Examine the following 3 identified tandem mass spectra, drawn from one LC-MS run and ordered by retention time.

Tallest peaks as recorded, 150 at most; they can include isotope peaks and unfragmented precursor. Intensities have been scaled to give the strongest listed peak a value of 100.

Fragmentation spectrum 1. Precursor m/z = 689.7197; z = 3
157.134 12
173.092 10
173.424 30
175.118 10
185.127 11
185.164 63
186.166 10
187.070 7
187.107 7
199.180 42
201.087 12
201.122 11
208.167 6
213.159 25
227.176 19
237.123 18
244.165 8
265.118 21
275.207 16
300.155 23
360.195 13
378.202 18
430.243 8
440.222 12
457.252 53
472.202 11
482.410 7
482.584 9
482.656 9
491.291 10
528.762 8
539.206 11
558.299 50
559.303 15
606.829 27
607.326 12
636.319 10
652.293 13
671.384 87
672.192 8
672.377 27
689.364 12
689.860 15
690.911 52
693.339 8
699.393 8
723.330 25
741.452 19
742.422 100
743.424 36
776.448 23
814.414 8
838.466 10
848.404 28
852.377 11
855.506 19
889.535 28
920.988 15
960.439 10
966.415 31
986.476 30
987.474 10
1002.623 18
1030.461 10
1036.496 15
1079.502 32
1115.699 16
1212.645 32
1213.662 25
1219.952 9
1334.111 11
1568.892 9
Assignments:
y1: 175.118
y3: 360.195
y4: 457.252
y5: 558.299
y6: 671.384
y7: 742.422
y8: 855.506
y18(2+): 920.988
b2: 227.176
b7: 741.452
b12: 1212.645
b12(2+): 606.829
y4-NH3: 440.222
a2: 199.180
IA-CO internal: 157.134
IA internal: 185.127
GE internal: 187.070
LS internal: 201.122
GEI internal: 300.155
PTSGE internal: 472.202
y5 M+1: 559.303
b12(2+) M+1: 607.326
y7 M+1: 743.424
Shortlist: {"ILSGKLEPTSGEIAITPGQR": 0.90}
Calculated mass: 2066.1372 Da
Explained intensity: 44%
Protein: ABC transporter, ATP-binding protein (CLOSTASPAR_06485, C0DB30)
Precursor neutral mass: 2066.137 Da

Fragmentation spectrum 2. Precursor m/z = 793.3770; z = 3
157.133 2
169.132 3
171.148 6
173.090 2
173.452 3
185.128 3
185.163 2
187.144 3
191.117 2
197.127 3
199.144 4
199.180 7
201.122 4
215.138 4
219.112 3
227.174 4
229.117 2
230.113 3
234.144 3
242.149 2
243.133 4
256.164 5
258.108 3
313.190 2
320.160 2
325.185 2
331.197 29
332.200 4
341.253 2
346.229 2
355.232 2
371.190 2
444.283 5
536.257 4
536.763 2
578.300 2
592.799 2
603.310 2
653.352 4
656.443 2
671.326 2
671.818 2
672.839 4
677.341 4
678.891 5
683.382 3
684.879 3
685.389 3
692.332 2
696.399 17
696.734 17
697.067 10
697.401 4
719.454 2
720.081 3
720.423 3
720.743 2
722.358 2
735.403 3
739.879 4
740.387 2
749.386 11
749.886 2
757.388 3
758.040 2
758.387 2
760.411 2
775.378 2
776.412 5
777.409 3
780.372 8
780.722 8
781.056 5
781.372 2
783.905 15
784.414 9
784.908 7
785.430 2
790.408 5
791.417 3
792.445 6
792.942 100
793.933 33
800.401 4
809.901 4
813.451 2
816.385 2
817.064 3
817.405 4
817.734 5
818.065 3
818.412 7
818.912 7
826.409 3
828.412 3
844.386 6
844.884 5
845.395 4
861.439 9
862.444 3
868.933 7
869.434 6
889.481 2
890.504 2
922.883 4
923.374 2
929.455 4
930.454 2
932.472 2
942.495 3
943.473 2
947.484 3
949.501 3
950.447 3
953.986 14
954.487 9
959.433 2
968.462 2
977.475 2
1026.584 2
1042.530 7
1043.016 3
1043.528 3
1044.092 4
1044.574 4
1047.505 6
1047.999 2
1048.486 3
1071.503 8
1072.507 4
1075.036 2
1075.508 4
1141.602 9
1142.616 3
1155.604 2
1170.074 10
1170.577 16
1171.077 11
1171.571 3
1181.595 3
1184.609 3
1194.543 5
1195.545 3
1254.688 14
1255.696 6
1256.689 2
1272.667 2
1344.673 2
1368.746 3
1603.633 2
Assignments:
y8: 790.408
y9: 861.439
y10: 932.472
y11: 1047.505
y12: 1194.543
b2: 230.113
b6: 757.388
b7: 828.412
b9: 1071.503
b9(2+): 536.257
b10: 1184.609
b10(2+): 592.799
b17(2+): 959.433
b9(2+) M+1: 536.763
b6 M+1: 758.387
y8 M+1: 791.417
y9 M+1: 862.444
b9 M+1: 1072.507
y12 M+1: 1195.545
Shortlist: {"TQEERLANEIM[+15.9949]DAANNTGASVK": 0.90}
Calculated mass: 2377.1180 Da
Explained intensity: 9%
Protein: Small ribosomal subunit protein uS7 (rpsG, C0D874)
Precursor neutral mass: 2377.109 Da

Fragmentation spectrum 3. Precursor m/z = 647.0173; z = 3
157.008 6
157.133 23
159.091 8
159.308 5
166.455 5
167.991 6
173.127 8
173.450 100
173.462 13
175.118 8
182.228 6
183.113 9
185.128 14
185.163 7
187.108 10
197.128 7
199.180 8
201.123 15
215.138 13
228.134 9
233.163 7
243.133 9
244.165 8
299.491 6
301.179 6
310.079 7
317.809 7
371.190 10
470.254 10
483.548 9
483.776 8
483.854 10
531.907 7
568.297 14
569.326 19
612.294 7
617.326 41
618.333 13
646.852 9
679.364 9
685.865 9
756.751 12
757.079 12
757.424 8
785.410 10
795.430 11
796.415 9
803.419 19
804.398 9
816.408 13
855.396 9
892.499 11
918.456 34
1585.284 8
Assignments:
y6: 617.326
y8: 803.419
y9: 918.456
y13(2+): 685.865
b2: 243.133
b3: 371.190
b4: 470.254
b5: 569.326
b7: 795.430
y2-NH3: 201.123
y8-H2O: 785.410
a2: 215.138
PEIID internal: 568.297
y6 M+1: 618.333
Shortlist: {"IEQVVPEIIDSVDGLNAK": 0.90}
Calculated mass: 1938.0310 Da
Explained intensity: 34%
Protein: Aldehyde-alcohol dehydrogenase (adhE, A0ABV1D561)
Precursor neutral mass: 1938.030 Da

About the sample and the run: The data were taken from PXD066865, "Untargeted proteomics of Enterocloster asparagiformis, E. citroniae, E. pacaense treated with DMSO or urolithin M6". Sample details: material: cell lysate; treatment: vehicle (DMSO); time: 4 h. Digestion of the proteins employed trypsin. Run on Orbitrap Fusion.